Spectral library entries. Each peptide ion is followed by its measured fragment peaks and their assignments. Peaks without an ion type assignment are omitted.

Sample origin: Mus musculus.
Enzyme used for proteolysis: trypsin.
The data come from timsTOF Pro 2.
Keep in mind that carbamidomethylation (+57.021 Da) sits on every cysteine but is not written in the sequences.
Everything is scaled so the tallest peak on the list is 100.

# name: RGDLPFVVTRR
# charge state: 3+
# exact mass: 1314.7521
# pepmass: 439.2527
        mz   Relative        Ion
================================
   257.168         10   y_4-18^2
   286.138          5   int. GDL
   311.142          5     b_3-18
   312.130         10     b_3-17
   329.153         90        b_3
   358.207          7   int. LPF
   429.253          7   y_7-17^2
   442.236        100        b_4
   494.308          5      y_8^2
   514.306         42     y_4-17
   531.335         22        y_4
   571.322         11     b_10^2
   571.813         10  y_10-17^2
   612.387          5     y_5-18
   658.366         14        a_6
   686.362         21        b_6
   760.437          8     y_6-17
   777.467          8        y_6
   857.500         13     y_7-17
   874.519          5        y_7
Estimated probability: 99%

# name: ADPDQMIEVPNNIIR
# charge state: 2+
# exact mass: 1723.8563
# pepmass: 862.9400
        mz   Relative        Ion
================================
   260.103          6    int. QM
   341.145         16   int. PDQ
   399.149          7        b_4
   472.184         17  int. PDQM
   510.183          6     b_5-17
   527.206         15        b_5
   585.267         20 int. PDQMI
   658.248         23        b_6
   709.403          4     y_6-17
   714.313         19 int. PDQMIE
   726.423        100        y_6
   753.331          6     b_7-18
   761.385          6  y_13-17^2
   769.904         26     y_13^2
   771.328         12        b_7
   825.488         31        y_7
   853.928         12 parent-18^2
   882.361          7     b_8-18
   900.374         27        b_8
   936.531          4     y_8-18
   954.539         60        y_8
   999.444         13        b_9
  1050.595          6     y_9-17
  1067.618         51        y_9
  1198.667         11       y_10
Estimated probability: 99%